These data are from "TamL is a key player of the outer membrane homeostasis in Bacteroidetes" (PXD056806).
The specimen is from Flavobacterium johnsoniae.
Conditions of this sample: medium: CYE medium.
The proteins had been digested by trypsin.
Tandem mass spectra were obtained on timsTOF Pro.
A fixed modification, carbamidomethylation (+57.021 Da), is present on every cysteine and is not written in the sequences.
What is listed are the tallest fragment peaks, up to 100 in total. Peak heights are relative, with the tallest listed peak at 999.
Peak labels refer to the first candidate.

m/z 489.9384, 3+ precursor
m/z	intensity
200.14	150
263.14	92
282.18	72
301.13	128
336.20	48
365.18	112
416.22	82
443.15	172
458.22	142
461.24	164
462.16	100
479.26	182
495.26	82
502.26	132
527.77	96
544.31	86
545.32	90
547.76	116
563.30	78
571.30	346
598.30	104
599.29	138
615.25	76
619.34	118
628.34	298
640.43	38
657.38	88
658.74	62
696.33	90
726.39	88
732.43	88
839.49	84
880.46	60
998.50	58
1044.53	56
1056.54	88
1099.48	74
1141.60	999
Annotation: [(416.22, "y4"), (544.31, "y5"), (657.38, "y6"), (479.26, "y8++"), (1044.53, "y9"), (1141.60, "y10"), (571.30, "y10++"), (619.34, "y11-NH3++"), (598.30, "internal-PSYHL"), (726.39, "internal-PSYHLK")]
Proposed peptide: VNIPSYHLKPGDK [99%]
Calculated monoisotopic mass: 1466.7882 Da | Precursor mass error: +3.5 ppm | Cleavages seen: 6 of 12 | Protein: Small ribosomal subunit protein uS4 (rpsD, A5FN16) | Organism: Flavobacterium johnsoniae | Measured neutral mass: 1466.793 Da | Order taken from the database: V1-I3, Y6-H7, P10-K13